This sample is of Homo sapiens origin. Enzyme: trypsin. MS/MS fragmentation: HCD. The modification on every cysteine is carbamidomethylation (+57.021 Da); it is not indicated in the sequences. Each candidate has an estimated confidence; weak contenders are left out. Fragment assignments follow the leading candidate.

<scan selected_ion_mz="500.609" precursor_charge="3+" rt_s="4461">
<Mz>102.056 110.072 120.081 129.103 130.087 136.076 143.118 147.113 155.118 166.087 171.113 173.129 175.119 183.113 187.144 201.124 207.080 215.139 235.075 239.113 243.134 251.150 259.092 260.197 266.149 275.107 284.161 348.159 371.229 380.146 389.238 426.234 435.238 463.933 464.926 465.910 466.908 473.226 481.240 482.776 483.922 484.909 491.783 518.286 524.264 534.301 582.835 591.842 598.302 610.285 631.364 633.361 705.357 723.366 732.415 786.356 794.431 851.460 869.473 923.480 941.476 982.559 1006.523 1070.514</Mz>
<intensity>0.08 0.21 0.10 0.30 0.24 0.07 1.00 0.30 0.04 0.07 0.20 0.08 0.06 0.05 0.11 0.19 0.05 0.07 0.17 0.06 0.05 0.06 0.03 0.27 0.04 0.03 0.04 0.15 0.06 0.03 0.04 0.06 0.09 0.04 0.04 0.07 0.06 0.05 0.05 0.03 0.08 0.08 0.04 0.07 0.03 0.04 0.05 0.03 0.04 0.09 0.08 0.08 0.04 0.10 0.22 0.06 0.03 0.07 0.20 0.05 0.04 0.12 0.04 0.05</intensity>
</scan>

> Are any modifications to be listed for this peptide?
Yes, the peptide bears oxidation on M3.

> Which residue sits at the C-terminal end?
Lysine, K.

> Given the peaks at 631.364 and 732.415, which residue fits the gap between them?
The residue mass of threonine (T) is 101.048, which matches the gap of 101.051.

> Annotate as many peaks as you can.
147.113 = y1 +K; 260.197 = y2 +L; 389.238 = y3 +E; 518.286 = y4 +E; 631.364 = y5 +L; 732.415 = y6 +T; 869.473 = y7 +H; 591.842 = y10++ +SLL; 171.113 = b2 +AV; 435.238 = b8++; 982.559 = b9 +L; 491.783 = b9++; 129.103 = y1-H2O; 130.087 = y1-NH3; 371.229 = y3-H2O; 582.835 = y10-H2O++; 851.460 = b8-H2O; 426.234 = b8-H2O++; 482.776 = b9-H2O++; 143.118 = a2; 173.129 = internal SL-CO; 183.113 = internal SL-H2O; 187.144 = internal TL-CO; 201.124 = internal SL; 207.080 = internal M(ox)S-CO; 215.139 = internal TL; 235.075 = internal M(ox)S; 239.113 = internal HT; 243.134 = internal LE; 251.150 = internal LH; 259.092 = internal EE; 348.159 = internal M(ox)SL; 473.226 = internal TLEE; 481.240 = internal HTLE; 102.056 = E immonium; 110.072 = H immonium

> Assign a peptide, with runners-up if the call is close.
1. AVM(ox)SLLHTLEELK (99%)

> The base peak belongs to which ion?
You are looking at a2 at m/z 143.118, which corresponds to the first 2 residues (AV), charge 1+, minus CO.

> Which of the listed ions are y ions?
y1, y2, y3, y4, y5, y6, y7 and y10.

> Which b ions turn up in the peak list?
b2, b8 and b9.

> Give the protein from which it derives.
Pericentrin (PCNT, O95613), residues 3011 to 3023.